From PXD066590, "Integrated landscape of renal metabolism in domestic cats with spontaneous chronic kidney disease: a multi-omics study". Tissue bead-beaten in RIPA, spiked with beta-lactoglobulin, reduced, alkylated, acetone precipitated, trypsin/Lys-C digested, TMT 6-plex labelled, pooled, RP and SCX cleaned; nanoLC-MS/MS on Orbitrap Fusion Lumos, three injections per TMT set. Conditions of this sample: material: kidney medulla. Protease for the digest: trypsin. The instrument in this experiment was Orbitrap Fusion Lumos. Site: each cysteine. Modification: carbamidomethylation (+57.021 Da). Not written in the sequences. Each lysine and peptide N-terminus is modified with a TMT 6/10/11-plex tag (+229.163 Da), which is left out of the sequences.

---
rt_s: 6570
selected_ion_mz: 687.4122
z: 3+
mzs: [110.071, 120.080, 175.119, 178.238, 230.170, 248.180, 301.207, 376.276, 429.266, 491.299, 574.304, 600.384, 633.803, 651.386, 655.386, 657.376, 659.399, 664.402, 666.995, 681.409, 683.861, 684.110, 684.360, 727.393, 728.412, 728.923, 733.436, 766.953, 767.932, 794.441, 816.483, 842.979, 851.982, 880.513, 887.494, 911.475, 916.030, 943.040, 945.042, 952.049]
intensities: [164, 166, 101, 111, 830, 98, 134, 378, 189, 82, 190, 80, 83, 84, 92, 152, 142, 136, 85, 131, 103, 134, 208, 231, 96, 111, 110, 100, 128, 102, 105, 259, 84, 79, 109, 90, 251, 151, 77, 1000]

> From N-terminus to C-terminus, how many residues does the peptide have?
It has 12 residues.

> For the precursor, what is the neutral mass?
2059.215 Da, where the mass equals 3 times (m/z − 1.00728).

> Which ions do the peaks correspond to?
tag ion = 230.170, b_1 = 301.207, y_1 = 376.276, b_2 = 429.266, y_2 = 491.299, b_4 = 657.376, b_8++ = 664.402, prec-H2O+++ = 681.409, b_5 = 728.412, b_9++ = 728.923, y_4 = 733.436, y_9++ = 766.953, y_10++ = 816.483, b_11++ = 842.979, y_11++ = 880.513

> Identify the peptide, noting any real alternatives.
AQVEALKEELDK
Confidence: secure

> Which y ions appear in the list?
y1, y2, y4, y9, y10 and y11.

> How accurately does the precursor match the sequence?
By calculation the m/z is 687.4117, which means an error of +0.7 ppm.

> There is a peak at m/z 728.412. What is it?
The peak at m/z 728.412 is the ion b_5, which here means the first 5 residues (AQVEA), charge 1+.